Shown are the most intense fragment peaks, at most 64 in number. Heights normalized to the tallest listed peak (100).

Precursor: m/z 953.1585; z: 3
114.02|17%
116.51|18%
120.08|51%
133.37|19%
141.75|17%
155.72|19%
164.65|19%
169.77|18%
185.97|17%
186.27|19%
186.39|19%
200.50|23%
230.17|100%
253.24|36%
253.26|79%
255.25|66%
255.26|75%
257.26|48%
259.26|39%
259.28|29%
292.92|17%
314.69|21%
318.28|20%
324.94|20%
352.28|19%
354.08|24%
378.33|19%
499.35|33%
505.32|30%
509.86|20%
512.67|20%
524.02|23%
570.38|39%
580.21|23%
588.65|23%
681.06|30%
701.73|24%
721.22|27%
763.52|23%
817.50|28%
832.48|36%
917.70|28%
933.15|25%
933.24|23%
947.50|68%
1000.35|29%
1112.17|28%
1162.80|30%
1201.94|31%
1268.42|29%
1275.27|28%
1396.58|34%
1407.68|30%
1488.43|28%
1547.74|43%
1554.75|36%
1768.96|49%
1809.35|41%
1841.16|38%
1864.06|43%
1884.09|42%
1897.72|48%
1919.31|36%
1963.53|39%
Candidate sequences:
- [TMT6plex]-VIGAFDDTEEFTEEDIALQEK[TMT6plex] | possible
Precursor neutral mass: 2856.454 Da
Explained peaks: 505.32 is y2+, 817.50 is y5+, 499.35 is b3+, 570.38 is b4+, 832.48 is b6+, 947.50 is b7+, 1554.75 is b12+, 120.08 is immonium F, 230.17 is intact tag

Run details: Sample source (organism): Mytilus galloprovincialis. Sample conditions: material: oocytes; multiplexed conditions: seawater control, DMSO 1.5 M, ethylene glycol 1.5 M, each cryoprotectant with flash freezing or monitored slow freezing; fraction: 3. Protein digestion was performed with trypsin. The data come from LTQ Orbitrap Elite.